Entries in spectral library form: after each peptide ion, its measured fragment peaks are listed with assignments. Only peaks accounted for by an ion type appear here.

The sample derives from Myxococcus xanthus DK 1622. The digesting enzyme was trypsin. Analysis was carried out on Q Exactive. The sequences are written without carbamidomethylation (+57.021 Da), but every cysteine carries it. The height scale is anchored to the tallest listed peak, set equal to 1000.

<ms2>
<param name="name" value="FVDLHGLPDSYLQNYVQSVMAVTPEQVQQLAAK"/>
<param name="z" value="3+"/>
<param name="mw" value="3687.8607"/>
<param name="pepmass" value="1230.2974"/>
<mzs>278.11 289.19 297.15 315.17 355.16 377.18 402.27 530.33 556.31 606.83 658.39 704.32 710.34 757.46 782.42 800.39 881.92 885.52 931.46 994.50 1030.00 1030.50 1094.58 1111.61 1212.66 1244.59 1311.72 1357.68 1382.76 1485.73 1513.80 1599.78 1699.90 1762.84 1861.91</mzs>
<intensities>62 106 120 60 80 66 58 76 114 70 122 65 68 63 277 112 209 68 80 59 66 98 62 1000 769 88 338 134 282 124 389 83 69 98 134</intensities>
<ion>"int(NY)" "y3" "int(VQS-18)" "int(VQS)" "int(PEQ)" "int(NYV)" "y4" "y5" "y10^2" "y11^2" "y6" "int(PDSYLQ)" "int(PEQVQQ)" "y7" "b7" "b14^2" "b15^2" "y8" "b16^2" "b9" "b18-18^2" "b18-17^2" "y10-17" "y10" "y11" "b11" "y12" "b12" "y13" "b13" "y14" "b14" "y16" "b15" "b16"</ion>
</ms2>
How sure: confident

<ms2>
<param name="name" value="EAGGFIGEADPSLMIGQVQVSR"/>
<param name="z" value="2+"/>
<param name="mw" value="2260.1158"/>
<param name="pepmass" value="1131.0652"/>
<mzs>175.12 262.12 262.15 297.12 315.13 333.16 361.22 434.20 444.19 462.20 489.28 557.27 575.28 588.35 614.29 632.30 761.34 773.43 886.51 1017.55 1217.66 1297.69 1314.72 1429.75 1500.78 1629.84 1686.85 1799.93</mzs>
<intensities>87 64 115 135 54 64 50 156 261 193 130 91 71 59 63 50 49 347 124 200 46 26 1000 203 196 63 410 77</intensities>
<ion>"y1" "int(GGF)" "y2" "b4-18" "b4" "int(AGGF)" "y3" "a5" "b5-18" "b5" "y4" "b6-18" "b6" "y5" "b7-18" "b7" "b8" "y7" "y8" "y9" "y11" "y12-17" "y12" "y13" "y14" "y15" "y16" "y17"</ion>
</ms2>
How sure: confident

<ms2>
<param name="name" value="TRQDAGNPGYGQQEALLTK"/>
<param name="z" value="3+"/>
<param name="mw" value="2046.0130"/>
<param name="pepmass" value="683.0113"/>
<mzs>147.11 155.08 187.14 215.14 248.16 258.11 361.25 440.70 545.37 629.30 652.85 674.41 677.33 715.35 726.32 743.34 802.47 897.42 987.55 1060.48 1150.61</mzs>
<intensities>232 150 141 173 270 140 156 209 116 137 277 143 119 114 115 1000 191 455 451 122 155</intensities>
<ion>"y1" "int(PG)" "int(LT-28)" "int(LT)" "y2" "int(QE)" "y3" "b9-17^2" "y5" "b6" "y12^2" "y6" "p-17^3" "a7" "b7-17" "b7" "y7" "b9" "y9" "b10" "y10"</ion>
</ms2>
How sure: confident

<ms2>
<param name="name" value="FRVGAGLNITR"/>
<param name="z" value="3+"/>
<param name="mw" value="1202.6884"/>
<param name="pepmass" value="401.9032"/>
<mzs>86.10 87.06 120.08 143.12 158.09 171.11 175.12 200.14 228.13 259.14 276.17 287.15 304.18 389.25 460.27 486.27 503.29 531.30 560.33 588.33 673.41 701.41 815.45</mzs>
<intensities>1000 102 240 127 39 92 178 65 39 49 222 63 33 167 38 146 376 153 112 477 97 64 59</intensities>
<ion>"imm. L/I" "imm. N" "imm. F" "int(GL-28)" "y1-17" "int(GL)" "y1" "int(LN-28)" "int(LN)" "y2-17" "y2" "b2-17" "b2" "y3" "b4" "y4-17" "y4" "b5" "a6" "b6" "a7" "b7" "b8"</ion>
</ms2>
How sure: confident

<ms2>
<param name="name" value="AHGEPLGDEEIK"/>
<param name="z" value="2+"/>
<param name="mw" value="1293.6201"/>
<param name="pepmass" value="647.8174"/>
<mzs>102.06 110.07 129.10 130.09 147.11 181.11 209.10 260.20 266.12 324.13 367.17 383.19 395.17 518.28 612.30 641.28 690.33 900.47 1035.43 1086.53</mzs>
<intensities>58 146 113 110 217 219 1000 162 234 64 80 55 269 91 178 96 77 443 73 409</intensities>
<ion>"imm. E" "imm. H" "y1-18" "y1-17" "y1" "a2" "b2" "y2" "b3" "int(HGE)" "a4" "int(PLGD)" "b4" "y4" "y11^2" "int(PLGDEE)" "y6" "y8" "b10" "y10"</ion>
</ms2>
How sure: confident

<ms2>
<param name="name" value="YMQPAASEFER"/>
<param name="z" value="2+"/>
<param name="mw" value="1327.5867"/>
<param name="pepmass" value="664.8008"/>
<mzs>101.07 104.05 120.08 136.08 175.12 260.11 267.12 295.11 423.17 451.23 453.72 508.74 667.31 738.34 809.38 889.40 906.43 1017.46 1034.49</mzs>
<intensities>653 75 102 443 242 93 463 148 73 86 78 249 148 79 116 63 1000 88 133</intensities>
<ion>"imm. Q" "imm. M" "imm. F" "imm. Y" "y1" "int(MQ)" "a2" "b2" "b3" "y3" "y8^2" "y9-18^2" "y5" "y6" "y7" "y8-17" "y8" "y9-17" "y9"</ion>
</ms2>
How sure: confident